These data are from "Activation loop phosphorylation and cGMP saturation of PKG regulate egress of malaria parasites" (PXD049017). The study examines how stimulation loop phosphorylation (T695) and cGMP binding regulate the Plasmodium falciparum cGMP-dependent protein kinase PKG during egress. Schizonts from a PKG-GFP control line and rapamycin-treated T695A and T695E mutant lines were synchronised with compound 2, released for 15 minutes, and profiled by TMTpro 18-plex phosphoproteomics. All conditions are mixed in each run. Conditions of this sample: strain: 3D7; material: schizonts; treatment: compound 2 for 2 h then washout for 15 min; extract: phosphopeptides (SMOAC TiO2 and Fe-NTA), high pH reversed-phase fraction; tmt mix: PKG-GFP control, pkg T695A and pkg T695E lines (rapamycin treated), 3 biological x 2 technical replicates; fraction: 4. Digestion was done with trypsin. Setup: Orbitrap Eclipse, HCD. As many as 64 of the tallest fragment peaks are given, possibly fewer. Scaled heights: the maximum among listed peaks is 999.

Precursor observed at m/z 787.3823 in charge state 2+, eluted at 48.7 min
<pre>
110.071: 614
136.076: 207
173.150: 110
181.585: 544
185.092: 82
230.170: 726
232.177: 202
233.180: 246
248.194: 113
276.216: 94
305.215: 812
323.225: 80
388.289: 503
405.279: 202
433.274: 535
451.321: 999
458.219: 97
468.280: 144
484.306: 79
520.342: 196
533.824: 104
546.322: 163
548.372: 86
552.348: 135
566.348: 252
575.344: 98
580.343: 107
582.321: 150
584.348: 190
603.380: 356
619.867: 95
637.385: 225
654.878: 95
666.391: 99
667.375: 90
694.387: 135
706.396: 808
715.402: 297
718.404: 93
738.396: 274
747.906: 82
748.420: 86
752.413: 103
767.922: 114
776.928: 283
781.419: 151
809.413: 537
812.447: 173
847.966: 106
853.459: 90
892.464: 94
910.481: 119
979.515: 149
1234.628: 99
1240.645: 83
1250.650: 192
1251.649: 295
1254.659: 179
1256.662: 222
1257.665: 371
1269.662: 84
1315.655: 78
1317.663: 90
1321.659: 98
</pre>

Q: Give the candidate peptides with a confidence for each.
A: (+304.21)-QFNDM(+15.99)S(+79.97)K(+304.21) (high)

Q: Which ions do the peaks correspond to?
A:
* 451.32 = y1
* 305.22 = whole tag
* 809.41 = b4
* 433.27 = b1
* 738.40 = p-98^2
* 405.28 = a1
* 520.34 = y2-98
* 781.42 = a4
* 552.35 = a2
* 694.39 = b3
* 580.34 = b2
* 666.39 = a3
* 667.38 = y3-98

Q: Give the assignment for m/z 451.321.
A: Assignment for m/z 451.321: y1, i.e. the last residue (K), charge 1+.

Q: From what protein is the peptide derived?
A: Uncharacterized protein (PF3D7_1238500, Q8I538), residues 998 to 1004.